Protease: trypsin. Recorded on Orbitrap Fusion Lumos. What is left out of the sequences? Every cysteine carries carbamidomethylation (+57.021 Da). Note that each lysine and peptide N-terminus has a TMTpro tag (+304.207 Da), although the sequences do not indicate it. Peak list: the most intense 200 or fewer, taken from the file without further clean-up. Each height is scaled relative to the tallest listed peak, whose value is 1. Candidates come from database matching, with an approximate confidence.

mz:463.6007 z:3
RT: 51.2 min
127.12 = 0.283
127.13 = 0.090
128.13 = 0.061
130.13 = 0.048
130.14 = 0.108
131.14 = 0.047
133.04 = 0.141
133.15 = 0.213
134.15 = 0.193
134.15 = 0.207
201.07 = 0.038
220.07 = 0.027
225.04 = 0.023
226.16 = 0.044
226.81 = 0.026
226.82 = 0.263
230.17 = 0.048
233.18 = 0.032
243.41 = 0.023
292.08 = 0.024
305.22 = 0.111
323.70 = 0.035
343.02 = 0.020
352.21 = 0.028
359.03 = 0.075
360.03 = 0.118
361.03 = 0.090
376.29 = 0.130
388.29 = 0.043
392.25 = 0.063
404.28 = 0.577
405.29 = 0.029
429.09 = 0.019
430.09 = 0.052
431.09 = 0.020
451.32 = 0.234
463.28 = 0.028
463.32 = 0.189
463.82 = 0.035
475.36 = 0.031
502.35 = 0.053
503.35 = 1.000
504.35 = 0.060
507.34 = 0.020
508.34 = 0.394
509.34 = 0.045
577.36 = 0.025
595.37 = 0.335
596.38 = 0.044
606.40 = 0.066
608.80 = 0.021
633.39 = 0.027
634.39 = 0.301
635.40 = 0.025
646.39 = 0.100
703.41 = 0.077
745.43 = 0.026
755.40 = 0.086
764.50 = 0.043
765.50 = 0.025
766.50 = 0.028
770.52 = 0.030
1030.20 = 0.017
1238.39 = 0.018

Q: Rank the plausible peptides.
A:
#1 VVMCSGK [very high]

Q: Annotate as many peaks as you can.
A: b2 = 503.35, b1 = 404.28, y2 = 508.34, y3 = 595.37, b3 = 634.39, reporter = 127.12, y1 = 451.32, reporter = 133.15, reporter = 134.15, reporter = 134.15, C(cam) immonium = 133.04, a1 = 376.29, whole tag = 305.22, reporter = 130.14, reporter = 127.13, y4 = 755.40, a3 = 606.40, reporter = 128.13, b2 isotope = 504.35, reporter = 130.13, reporter = 131.14, y2 isotope = 509.34, y3 isotope = 596.38, y1 2+ = 226.16, a2 = 475.36, b1 isotope = 405.29, b3 isotope = 635.40, y3-H2O = 577.36, int. MC = 292.08

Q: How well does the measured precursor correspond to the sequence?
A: The error is -0.7 ppm, given a calculated m/z of 463.6010.

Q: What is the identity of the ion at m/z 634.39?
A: The identity of the m/z 634.39 peak is b3: the first 3 residues (VVM), charge 1+.

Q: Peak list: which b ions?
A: b1, b2 and b3.